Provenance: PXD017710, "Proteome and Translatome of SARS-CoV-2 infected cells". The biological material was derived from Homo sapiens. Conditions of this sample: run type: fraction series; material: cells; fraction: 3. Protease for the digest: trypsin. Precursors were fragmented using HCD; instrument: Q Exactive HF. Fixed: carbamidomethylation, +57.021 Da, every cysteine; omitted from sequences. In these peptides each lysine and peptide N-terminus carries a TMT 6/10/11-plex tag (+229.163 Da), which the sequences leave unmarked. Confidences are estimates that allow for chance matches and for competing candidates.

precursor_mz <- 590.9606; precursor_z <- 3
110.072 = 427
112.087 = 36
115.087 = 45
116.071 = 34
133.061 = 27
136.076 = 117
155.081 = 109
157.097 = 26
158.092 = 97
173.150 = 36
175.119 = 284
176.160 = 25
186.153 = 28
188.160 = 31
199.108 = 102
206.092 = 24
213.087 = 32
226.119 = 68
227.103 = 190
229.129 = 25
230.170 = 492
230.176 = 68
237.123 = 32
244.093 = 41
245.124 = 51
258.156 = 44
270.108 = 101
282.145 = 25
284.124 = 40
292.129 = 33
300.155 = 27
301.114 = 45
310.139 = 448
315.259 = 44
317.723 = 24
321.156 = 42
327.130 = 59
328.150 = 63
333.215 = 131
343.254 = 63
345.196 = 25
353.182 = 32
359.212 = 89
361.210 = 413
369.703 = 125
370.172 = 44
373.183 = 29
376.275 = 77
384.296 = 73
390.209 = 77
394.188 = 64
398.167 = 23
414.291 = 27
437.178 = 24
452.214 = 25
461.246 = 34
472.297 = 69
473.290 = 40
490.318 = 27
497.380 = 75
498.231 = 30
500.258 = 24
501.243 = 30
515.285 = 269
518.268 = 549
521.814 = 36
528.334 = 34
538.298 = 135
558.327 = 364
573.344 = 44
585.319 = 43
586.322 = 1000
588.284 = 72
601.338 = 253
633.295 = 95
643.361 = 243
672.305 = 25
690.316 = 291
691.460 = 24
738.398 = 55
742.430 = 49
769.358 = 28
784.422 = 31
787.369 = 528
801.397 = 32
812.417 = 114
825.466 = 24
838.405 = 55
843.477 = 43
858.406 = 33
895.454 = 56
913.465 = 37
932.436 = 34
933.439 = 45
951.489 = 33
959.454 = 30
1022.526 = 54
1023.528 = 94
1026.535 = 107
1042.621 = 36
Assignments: Imm-R-17 (112.087), int PG (155.081), y1-17 (158.092), y1 (175.119), int PE-28 (199.108), int PGA (226.119), int PE (227.103), intact tag (230.170), int DGA (244.093), y2-17 (245.124), int PGD (270.108), int GDGA (301.114), int PET-18 (310.139), int PGDG (327.130), int PET (328.150), a1 (333.215), b1 (361.210), y4-17 (373.183), y4 (390.209), y9(2+) (394.188), int PGDGA (398.167), int PGAPE (452.214), y5 (461.246), y6-18 (500.258), y6-17 (501.243), b3 (515.285), y6 (518.268), a4 (558.327), b4 (586.322), y7 (633.295), y8-18 (672.305), y8 (690.316), y9-18 (769.358), a6 (784.422), y9 (787.369), b6 (812.417), y10 (858.406), b7-18 (895.454), b7 (913.465), y11 (959.454)
Best candidate: MPGAPETAPGDGAGASR, 99%
Mods: only the fixed ones; Explained intensity: 64%; Cleavages seen: 12 of 16; Protein: Rho-associated protein kinase 2 (ROCK2, O75116); Taxon: Homo sapiens; Observed mass: 1769.860 Da; Order not shown by the fragments: P2-G3, P5-E6, G14-S16